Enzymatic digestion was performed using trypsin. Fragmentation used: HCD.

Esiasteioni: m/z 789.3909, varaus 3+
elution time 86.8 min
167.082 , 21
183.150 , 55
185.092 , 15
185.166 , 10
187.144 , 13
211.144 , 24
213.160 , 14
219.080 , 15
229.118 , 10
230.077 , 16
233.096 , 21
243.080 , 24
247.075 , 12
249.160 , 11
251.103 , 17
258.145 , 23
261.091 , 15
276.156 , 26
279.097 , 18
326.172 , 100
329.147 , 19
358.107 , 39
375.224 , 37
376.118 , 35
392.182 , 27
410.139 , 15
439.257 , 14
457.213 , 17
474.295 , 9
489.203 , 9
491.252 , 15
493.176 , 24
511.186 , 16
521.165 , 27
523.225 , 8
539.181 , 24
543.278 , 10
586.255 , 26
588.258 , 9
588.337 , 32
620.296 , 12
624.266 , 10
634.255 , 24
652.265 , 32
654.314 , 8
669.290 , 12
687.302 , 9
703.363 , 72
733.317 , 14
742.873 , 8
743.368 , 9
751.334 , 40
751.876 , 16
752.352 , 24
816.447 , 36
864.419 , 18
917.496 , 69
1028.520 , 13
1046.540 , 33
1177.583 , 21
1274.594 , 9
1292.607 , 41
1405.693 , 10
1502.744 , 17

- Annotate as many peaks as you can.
    183.15 internal LP-CO
  185.17 internal IV-CO
  211.14 internal LP
  213.16 internal IV
  219.08 internal MD-CO
  229.12 internal ID
  230.08 internal DN
  233.10 a2
  243.08 b2-H2O
  247.08 internal MD
  251.10 internal DY-CO
  258.15 y2-H2O
  261.09 b2
  276.16 y2
  279.10 internal DY
  326.17 internal PID
  329.15 internal DNV
  358.11 b3-H2O
  375.22 y3
  376.12 b3
  392.18 internal DYI
  410.14 internal MDY
  439.26 internal LPID
  457.21 internal PIDM
  474.30 y4
  489.20 internal IDME
  491.25 internal DYIV
  511.19 a4
  523.23 internal MDYI
  539.18 b4
  586.26 internal PIDME
  588.34 y5
  624.27 a5
  634.26 b5-H2O
  652.27 b5
  687.30 internal PIDMET
  703.36 y6
  733.32 b6-H2O
  742.87 y13-H2O++
  743.37 y13-NH3++
  751.33 b6
  751.88 y13++
  816.45 y7
  864.42 b7
  917.50 y8
  1028.52 y9-H2O
  1046.54 y9
  1177.58 y10
  1274.59 y11-H2O
  1292.61 y11
  1405.69 y12
  1502.74 y13

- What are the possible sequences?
  1. EMDYIVLPIDMETIDNVVEK	0.99

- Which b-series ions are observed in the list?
  b2, b3, b4, b5, b6 and b7.

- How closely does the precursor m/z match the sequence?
  Error in ppm: +3.2 (calculated m/z 789.3884).